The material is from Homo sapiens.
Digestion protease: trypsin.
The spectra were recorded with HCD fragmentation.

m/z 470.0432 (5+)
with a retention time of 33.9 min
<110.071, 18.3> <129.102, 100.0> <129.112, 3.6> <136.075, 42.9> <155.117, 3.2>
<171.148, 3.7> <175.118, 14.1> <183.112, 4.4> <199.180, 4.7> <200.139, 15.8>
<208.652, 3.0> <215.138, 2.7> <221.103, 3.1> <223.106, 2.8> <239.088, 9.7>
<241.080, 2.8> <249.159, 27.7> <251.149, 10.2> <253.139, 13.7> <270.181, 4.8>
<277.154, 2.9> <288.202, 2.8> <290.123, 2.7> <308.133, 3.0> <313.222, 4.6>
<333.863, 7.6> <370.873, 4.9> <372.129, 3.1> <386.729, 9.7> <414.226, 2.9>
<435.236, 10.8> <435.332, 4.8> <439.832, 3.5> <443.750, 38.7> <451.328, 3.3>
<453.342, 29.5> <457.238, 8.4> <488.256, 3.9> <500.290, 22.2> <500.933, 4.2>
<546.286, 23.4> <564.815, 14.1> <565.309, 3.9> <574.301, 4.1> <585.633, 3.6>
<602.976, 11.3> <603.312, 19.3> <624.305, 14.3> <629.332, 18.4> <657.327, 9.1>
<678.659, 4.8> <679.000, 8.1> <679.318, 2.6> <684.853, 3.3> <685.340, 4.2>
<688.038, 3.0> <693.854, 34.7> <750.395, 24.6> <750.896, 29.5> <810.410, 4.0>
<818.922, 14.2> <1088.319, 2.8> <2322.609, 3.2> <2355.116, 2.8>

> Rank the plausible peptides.
#1 AKLYSM(ox)HLEEEINKRQNAR: 0.99

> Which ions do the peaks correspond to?
110.071 (H immonium), 129.112 (R immonium), 136.075 (Y immonium), 175.118 (y1), 183.112 (b2-NH3), 200.139 (b2), 249.159 (int LY-CO), 251.149 (int HL), 277.154 (int LY), 313.222 (b3), 333.863 (y8^3+), 372.129 (int SM(ox)H), 386.729 (y6^2+), 435.236 (y7-NH3^2+), 443.750 (y7^2+), 488.256 (y4), 500.290 (y8^2+), 546.286 (y13^3+), 564.815 (y9^2+), 624.305 (y15^3+), 629.332 (y10^2+), 678.659 (y16^3+), 679.000 (y16^3+ isotope), 684.853 (y11-H2O^2+), 685.340 (y11-NH3^2+), 693.854 (y11^2+), 750.395 (y12^2+), 750.896 (y12^2+ isotope), 810.410 (y13-NH3^2+), 818.922 (y13^2+)

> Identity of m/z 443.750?
At m/z 443.750: y7^2+, corresponding to the last 7 residues (NKRQNAR), charge 2+.

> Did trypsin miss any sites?
It contains 3, located after K2, K14 and R15.

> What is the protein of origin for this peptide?
Peptide chain release factor 1-like, mitochondrial (MTRF1L, Q9UGC7), residues 293 to 311.